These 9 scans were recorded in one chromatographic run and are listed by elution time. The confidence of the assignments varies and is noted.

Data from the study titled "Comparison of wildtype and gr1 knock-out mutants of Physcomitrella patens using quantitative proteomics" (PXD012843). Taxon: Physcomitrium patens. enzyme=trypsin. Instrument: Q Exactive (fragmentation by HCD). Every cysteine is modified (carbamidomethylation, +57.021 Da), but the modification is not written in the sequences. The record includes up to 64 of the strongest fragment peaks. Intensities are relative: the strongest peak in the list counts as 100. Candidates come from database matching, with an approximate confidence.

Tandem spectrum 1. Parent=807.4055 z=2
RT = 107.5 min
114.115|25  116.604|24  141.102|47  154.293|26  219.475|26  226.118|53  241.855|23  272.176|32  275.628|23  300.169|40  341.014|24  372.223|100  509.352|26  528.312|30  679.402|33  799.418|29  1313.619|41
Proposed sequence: LWEEQGENVGVPQK at M+1 [0.60]
Identified fragments: [(372.223, "y3"), (528.312, "y5"), (1313.619, "y12"), (300.169, "b2"), (272.176, "a2"), (226.118, "internal PQ")]

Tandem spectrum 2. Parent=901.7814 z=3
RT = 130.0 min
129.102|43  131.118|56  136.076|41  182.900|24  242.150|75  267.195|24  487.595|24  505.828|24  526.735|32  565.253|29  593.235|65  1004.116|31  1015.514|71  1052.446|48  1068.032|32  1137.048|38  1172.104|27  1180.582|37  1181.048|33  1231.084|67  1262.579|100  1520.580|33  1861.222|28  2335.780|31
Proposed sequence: IQTSNEGPSVELGKPLPGSDSFEASR at M+1 [0.60]
Identified fragments: [(1052.446, "y10"), (526.735, "y10 2+"), (1262.579, "y12"), (1015.514, "y20 2+"), (1137.048, "y22 2+"), (1180.582, "y23 2+"), (1231.084, "y24 2+"), (242.150, "b2")]

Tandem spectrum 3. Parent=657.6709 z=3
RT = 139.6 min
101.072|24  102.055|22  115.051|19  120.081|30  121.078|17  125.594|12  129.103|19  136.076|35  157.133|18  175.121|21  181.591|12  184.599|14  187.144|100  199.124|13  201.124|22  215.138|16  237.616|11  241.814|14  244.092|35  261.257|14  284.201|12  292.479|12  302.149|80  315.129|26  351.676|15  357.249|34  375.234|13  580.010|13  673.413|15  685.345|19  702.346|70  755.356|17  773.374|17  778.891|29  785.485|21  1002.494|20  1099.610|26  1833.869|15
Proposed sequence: GGEAVADQIKDALPDDLSR at M+1 [0.90]
Monoisotopic mass: 1968.9752 Da; Matched intensity: 30%; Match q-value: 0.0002; Organism: Physcomitrium patens; Stretches of unproven order: A6-L13, P14-D16, L17-S18
Identified fragments: [(175.121, "y1"), (375.234, "y3"), (702.346, "y6"), (351.676, "y6 2+"), (778.891, "y14 2+"), (115.051, "b2"), (244.092, "b3"), (315.129, "b4"), (101.072, "Imm-Q"), (102.055, "Imm-E")]

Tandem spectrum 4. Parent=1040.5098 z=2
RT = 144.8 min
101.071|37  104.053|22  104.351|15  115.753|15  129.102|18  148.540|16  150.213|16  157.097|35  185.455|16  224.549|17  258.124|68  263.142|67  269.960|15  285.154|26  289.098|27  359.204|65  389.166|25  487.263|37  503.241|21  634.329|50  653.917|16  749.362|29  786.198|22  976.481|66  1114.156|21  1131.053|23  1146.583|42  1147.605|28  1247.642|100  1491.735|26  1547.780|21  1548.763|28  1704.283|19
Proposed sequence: GVQCSGSGVTGINLDFGAPSR at M+1 [0.99]
Monoisotopic mass: 2077.9851 Da; Matched intensity: 53%; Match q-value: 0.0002; Organism: Physcomitrium patens; Stretches of unproven order: G1-V2, C4-S5, G6-V9, G11-I12, N13-L14, G17-A18, P19-R21
Identified fragments: [(359.204, "y3"), (487.263, "y5"), (634.329, "y6"), (749.362, "y7"), (976.481, "y9"), (1146.583, "y11"), (1247.642, "y12"), (1547.780, "y16"), (157.097, "b2"), (285.154, "b3"), (129.102, "a2"), (289.098, "internal QC"), (101.071, "Imm-Q")]

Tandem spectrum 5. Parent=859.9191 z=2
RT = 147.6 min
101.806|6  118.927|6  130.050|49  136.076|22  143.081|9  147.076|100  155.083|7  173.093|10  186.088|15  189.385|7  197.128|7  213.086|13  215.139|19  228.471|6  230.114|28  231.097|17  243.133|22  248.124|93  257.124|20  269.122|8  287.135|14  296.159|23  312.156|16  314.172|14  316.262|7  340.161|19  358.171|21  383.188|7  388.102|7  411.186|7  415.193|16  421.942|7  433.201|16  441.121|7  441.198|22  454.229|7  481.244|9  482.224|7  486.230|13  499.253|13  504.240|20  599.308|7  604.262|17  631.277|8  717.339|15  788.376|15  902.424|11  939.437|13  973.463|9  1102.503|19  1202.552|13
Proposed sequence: ELAANPDVEYIAGGATQ [0.99]
Monoisotopic mass: 1717.8159 Da; Matched intensity: 79%; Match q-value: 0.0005; Organism: Physcomitrium patens; Cleavage: one end was not made by the enzyme; Stretches of unproven order: E1-L2, A4-N5, P6-E9, G13-A15
Identified fragments: [(147.076, "y1"), (248.124, "y2"), (433.201, "y5"), (504.240, "y6"), (243.133, "b2"), (314.172, "b3"), (499.253, "b5"), (939.437, "b9"), (1102.503, "b10"), (130.050, "y1-NH3"), (230.114, "y2-H2O"), (231.097, "y2-NH3"), (358.171, "y4-H2O"), (415.193, "y5-H2O"), (486.230, "y6-H2O"), (599.308, "y7-H2O"), (296.159, "b3-H2O"), (481.244, "b5-H2O"), (482.224, "b5-NH3"), (215.139, "a2"), (143.081, "internal AA"), (155.083, "internal AT-H2O"), (173.093, "internal AT"), (186.088, "internal AN"), (213.086, "internal PD"), (257.124, "internal AAN"), (287.135, "internal GGAT"), (312.156, "internal PDV"), (441.198, "internal PDVE"), (604.262, "internal PDVEY"), (136.076, "Imm-Y")]

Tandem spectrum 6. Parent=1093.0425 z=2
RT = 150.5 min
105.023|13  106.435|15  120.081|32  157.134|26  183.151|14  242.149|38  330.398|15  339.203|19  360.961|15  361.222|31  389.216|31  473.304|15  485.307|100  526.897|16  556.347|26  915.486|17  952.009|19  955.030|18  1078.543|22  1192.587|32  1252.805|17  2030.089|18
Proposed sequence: AIGFIDDM(+15.99)INYSSANAPLQK at M+1 [0.90]
Monoisotopic mass: 2183.0569 Da; Matched intensity: 68%; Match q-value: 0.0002; Organism: Physcomitrium patens; Stretches of unproven order: A1-G3, I5-I9, S12-N15, P17-K20
Identified fragments: [(485.307, "y4"), (556.347, "y5"), (915.486, "y9"), (1078.543, "y10"), (1192.587, "y11"), (242.149, "b3"), (389.216, "b4"), (157.134, "a2"), (361.222, "a4"), (339.203, "internal PLQ"), (120.081, "Imm-F")]

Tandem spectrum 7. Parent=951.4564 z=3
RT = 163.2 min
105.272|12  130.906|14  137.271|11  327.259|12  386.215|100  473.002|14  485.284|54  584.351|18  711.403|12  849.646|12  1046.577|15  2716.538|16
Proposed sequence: GHNFALTANFEDVDADSYDALVVPGGR at M+2 [0.55]
Identified fragments: [(386.215, "y4"), (485.284, "y5"), (584.351, "y6"), (1046.577, "y10")]

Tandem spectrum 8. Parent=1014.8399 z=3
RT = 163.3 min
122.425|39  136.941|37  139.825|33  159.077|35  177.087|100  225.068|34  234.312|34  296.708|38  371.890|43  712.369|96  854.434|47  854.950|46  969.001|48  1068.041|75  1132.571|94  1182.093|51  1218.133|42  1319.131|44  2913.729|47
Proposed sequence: RLPKPPPIWGFDTSDLDQAEVASDASASA at M+1 [0.60]
Identified fragments: [(177.087, "y2"), (854.434, "b15 2+"), (1068.041, "b19 2+"), (1132.571, "b20 2+"), (1182.093, "b21 2+"), (159.077, "y2-H2O")]

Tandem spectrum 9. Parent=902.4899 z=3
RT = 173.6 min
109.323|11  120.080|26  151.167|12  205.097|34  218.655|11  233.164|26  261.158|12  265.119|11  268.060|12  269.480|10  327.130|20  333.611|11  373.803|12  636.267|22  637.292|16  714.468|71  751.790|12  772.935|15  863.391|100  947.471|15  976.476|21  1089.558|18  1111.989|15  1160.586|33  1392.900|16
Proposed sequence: FLLALRPPPNPDNVALLPEGFEER at M+1 [0.90]
Monoisotopic mass: 2703.4384 Da; Matched intensity: 72%; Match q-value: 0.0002; Organism: Physcomitrium patens; Stretches of unproven order: F1-L2, L3-R6, P8-V14, P18-E19, G20-R24
Identified fragments: [(637.292, "y5"), (863.391, "y7"), (976.476, "y8"), (1089.558, "y9"), (1160.586, "y10"), (947.471, "y17 2+"), (261.158, "b2"), (714.468, "b6"), (772.935, "b14 2+"), (233.164, "a2"), (205.097, "internal GF"), (327.130, "internal NPD"), (120.080, "Imm-F")]